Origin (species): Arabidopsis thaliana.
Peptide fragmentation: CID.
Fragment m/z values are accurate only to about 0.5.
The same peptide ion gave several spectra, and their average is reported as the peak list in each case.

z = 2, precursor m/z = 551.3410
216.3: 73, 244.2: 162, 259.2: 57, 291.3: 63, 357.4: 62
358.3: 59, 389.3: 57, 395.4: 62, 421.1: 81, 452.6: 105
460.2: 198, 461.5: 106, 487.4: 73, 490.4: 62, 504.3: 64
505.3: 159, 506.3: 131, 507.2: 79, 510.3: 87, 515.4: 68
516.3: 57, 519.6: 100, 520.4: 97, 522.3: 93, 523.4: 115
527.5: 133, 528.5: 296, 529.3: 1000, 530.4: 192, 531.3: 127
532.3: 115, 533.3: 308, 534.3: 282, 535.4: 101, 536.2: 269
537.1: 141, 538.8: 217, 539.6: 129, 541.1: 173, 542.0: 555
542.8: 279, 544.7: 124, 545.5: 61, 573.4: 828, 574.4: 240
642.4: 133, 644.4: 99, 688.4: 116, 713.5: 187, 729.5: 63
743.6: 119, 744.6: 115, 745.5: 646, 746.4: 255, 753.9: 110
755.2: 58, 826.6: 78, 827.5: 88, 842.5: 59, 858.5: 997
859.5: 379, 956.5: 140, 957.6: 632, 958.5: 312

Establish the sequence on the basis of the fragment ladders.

Charge 2+ and m/z 551.3410 put the neutral mass of the precursor at 1100.667 Da.

Stepping through the y ions from the C-terminus, beginning from water plus a proton (19.018):
y? 389.3: +370.3 = residues left unassigned
y? 460.2: +70.9 = A
y? 573.4: +113.2 = L/I
y? 688.4: +115.0 = D
y? 745.5: +57.1 = G
y? 858.5: +113.0 = L/I
End of the y ladder to MH+: 243.2 = V with the terminal +144.10

b ions read from the N-terminal end; the starting point is a proton (1.007):
b1 244.2: +243.2 = V with the terminal +144.10
b2 357.4: +113.2 = L/I
b4 529.3: +171.9 = tentatively A + T, or D + G, order unknown
b5 642.4: +113.1 = L/I
b6 713.5: +71.1 = A
b7 826.6: +113.1 = L/I
Delta mass, final b ion to full peptide (MH+ minus water): 257.1 = tentatively A + W, or E + Q, or R + T, order unknown

Reading, N- to C-terminus: (itraq4)-VLGDLAL<gap 257.1> (unresolved stretches are given as masses). Read L as L or I.

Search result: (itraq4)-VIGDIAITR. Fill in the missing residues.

257.1: TR, 257.149 by calculation
Its calculated mass is 1100.668 Da, and the precursor gives 1100.667.

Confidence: 99%
Assigned peaks: 529.3 b4+ | 858.5 y8+ | 573.4 y5+ | 745.5 y7+ | 542.0 precursor-H2O++ | 859.5 y8+ iso1 | 746.4 y7+ iso1 | 574.4 y5+ iso1 | 460.2 y4+ | 530.4 b4+ iso1 | 713.5 b6+ | 244.2 b1+ | 642.4 b5+ | 688.4 y6+ | 826.6 b7+ | 216.3 a1+ | 357.4 b2+ | 259.2 y2-NH3+ | 389.3 y3+